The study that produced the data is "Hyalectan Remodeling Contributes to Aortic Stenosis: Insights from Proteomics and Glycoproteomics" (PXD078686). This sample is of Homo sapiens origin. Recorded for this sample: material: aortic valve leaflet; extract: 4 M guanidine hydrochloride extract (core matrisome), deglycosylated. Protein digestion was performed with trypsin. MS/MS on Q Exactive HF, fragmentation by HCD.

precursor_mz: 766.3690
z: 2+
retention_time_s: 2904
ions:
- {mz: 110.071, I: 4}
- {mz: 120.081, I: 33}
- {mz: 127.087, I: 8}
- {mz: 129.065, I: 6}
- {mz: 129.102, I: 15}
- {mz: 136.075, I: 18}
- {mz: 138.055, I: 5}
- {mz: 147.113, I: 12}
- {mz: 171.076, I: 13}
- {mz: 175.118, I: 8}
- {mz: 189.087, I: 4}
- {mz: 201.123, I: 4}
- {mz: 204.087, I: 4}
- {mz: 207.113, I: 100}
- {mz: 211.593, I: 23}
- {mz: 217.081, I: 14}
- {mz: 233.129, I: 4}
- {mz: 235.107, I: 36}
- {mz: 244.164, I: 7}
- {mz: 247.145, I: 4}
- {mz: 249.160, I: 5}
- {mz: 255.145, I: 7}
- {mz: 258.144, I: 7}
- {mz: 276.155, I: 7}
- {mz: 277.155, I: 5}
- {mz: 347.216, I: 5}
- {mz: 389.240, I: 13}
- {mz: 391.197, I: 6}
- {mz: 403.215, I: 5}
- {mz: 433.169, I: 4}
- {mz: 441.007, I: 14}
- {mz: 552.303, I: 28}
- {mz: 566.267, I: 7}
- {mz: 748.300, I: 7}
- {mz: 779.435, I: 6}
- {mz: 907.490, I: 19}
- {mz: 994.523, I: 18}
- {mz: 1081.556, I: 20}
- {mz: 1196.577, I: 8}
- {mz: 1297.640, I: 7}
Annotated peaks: 147.113 y1 | 276.155 y2 | 389.240 y3 | 552.303 y4 | 779.435 y6 | 907.490 y8 | 994.523 y9 | 1081.556 y10 | 1196.577 y11 | 1297.640 y12 | 235.107 b2 | 129.102 y1-H2O | 258.144 y2-H2O | 433.169 b4-H2O | 207.113 a2 | 129.065 int(GA) | 189.087 int(TD-CO) | 217.081 int(TD) | 249.160 int(IY-CO) | 277.155 int(IY) | 391.197 int(NIY) | 120.081 imm F | 136.075 imm Y
Top candidate: SFTDSSGANIYLEK
How sure: 99%
Elemental formula: C67H102N16O25
Calculated mass: 1530.7202 Da
Mass error: +2.1 ppm
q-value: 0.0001
Source protein: Meteorin-like protein (METRNL, Q641Q3)
Residues whose order the peaks leave open: S1-F2, G7-A8, N9-I10